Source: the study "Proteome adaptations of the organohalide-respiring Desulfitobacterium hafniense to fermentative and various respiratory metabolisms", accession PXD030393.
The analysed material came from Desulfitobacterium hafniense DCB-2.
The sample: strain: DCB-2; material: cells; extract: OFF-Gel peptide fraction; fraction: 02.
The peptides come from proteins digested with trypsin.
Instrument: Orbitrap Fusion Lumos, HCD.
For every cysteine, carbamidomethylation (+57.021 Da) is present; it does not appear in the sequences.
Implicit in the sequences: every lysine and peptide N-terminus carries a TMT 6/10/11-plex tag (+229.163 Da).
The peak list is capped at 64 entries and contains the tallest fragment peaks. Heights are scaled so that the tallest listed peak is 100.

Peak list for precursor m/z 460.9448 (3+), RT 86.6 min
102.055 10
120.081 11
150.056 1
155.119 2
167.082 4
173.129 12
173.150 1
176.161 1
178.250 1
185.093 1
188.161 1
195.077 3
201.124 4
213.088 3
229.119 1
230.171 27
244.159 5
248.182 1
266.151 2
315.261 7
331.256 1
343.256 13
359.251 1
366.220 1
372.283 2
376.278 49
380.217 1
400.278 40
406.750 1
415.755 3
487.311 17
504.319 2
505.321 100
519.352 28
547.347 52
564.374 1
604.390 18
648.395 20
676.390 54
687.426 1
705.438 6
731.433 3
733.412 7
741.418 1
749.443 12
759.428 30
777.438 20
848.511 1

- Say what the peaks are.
  376.278 → y1 +K
505.321 → y2 +E
604.390 → y3 +V
705.438 → y4 +T
343.256 → b1 +L
400.278 → b2 +G
547.347 → b3 +F
676.390 → b4 +E
777.438 → b5 +T
359.251 → y1-NH3
487.311 → y2-H2O
244.159 → y2-H2O++
687.426 → y4-H2O
759.428 → b5-H2O
315.261 → a1
372.283 → a2
519.352 → a3
648.395 → a4
749.443 → a5
173.129 → int TV-CO
201.124 → int TV
229.119 → int VE
102.055 → immonium E
120.081 → immonium F
230.171 → whole tag

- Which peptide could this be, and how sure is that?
  LGFETVEK, almost certain

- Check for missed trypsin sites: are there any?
  No site was missed.